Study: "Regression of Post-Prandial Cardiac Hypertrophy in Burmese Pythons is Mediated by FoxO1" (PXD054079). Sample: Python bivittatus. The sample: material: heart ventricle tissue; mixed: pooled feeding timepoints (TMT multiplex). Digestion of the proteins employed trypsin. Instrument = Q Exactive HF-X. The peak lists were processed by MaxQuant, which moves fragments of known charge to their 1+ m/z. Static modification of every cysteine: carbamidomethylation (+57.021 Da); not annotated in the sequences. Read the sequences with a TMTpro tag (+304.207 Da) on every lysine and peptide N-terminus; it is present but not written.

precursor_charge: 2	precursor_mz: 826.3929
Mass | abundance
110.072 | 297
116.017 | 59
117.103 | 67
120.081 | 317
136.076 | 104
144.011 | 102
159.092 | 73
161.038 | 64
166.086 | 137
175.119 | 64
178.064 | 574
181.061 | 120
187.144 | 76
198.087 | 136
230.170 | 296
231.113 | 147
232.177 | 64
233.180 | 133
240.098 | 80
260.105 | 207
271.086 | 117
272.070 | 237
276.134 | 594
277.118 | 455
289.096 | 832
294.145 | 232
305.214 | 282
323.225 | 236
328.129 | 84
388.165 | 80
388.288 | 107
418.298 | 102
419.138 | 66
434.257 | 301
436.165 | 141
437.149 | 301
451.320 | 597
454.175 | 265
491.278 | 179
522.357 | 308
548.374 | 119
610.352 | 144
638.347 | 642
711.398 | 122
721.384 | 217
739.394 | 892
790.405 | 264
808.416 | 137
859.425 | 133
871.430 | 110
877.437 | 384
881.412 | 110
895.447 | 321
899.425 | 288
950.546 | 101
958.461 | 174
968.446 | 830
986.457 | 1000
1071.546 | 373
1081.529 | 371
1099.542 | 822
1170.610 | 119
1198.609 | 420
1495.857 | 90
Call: EGFTCSLVCQF
P(correct): 99%
PTMs: only the fixed ones; Theoretical neutral mass: 1650.7707 Da; Mass error: +0.4 ppm; Backbone bonds with an ion: 10 of 10; Peptide ends: one end was not made by the enzyme; Residues whose order the peaks leave open: none
Peak assignments: 120.081: imm(F) | 166.086: y1 | 260.105: internal VC | 276.134: y2-H2O | 277.118: y2-NH3 | 289.096: internal CQ | 294.145: y2 | 305.214: intact tag | 388.165: internal VCQ | 434.257: b1 | 436.165: y3-H2O | 437.149: y3-NH3 | 454.175: y3 | 491.278: b2 | 610.352: a3 | 638.347: b3 | 711.398: a4 | 721.384: b4-H2O | 739.394: b4 | 871.430: a5 | 881.412: b5-H2O | 899.425: b5 | 958.461: a6 | 968.446: b6-H2O | 986.457: b6 | 1071.546: a7 | 1081.529: b7-H2O | 1099.542: b7 | 1170.610: a8 | 1198.609: b8